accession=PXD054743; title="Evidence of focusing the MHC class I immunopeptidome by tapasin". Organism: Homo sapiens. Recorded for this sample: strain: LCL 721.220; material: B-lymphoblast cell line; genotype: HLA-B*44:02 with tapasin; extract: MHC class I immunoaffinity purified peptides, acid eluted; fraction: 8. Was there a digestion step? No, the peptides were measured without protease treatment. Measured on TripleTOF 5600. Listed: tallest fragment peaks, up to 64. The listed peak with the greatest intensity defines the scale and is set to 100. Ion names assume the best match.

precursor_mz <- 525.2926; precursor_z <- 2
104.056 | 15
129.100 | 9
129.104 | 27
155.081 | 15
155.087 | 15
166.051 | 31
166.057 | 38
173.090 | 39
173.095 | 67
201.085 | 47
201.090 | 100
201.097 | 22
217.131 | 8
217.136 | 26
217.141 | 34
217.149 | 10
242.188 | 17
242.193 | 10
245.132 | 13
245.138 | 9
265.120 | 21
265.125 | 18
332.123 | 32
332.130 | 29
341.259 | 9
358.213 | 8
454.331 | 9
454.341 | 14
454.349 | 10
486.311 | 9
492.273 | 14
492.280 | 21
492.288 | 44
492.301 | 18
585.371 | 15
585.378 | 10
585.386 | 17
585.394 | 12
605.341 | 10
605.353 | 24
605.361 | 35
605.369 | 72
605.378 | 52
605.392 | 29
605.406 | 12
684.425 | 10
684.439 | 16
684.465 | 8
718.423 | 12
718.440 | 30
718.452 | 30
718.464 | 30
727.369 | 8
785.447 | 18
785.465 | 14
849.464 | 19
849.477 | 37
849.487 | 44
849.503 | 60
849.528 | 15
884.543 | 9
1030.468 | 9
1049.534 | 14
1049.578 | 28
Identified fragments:
mz,ion
166.051,y1
265.120,y2
492.288,y4
605.369,y5
718.452,y6
849.487,y7
201.085,b2
332.130,b3
785.465,b7
884.543,b8
173.090,a2
1049.578,precursor
358.213,internal MIL
454.341,internal ILKV
486.311,internal MILK
First choice: AEMILKVVM(ox)
Probability: 0.99
Not ruled out: none in contention
PTMs: oxidation on M9; Elemental formula: C46H84N10O13S2; Calculated monoisotopic mass: 1048.5661 Da; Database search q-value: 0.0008; Protein match: Vacuolar protein sorting-associated protein 53 homolog (VPS53, Q5VIR6); Species: Homo sapiens; Precursor neutral mass: 1048.571 Da; Order not shown by the fragments: A1-E2, K6-V7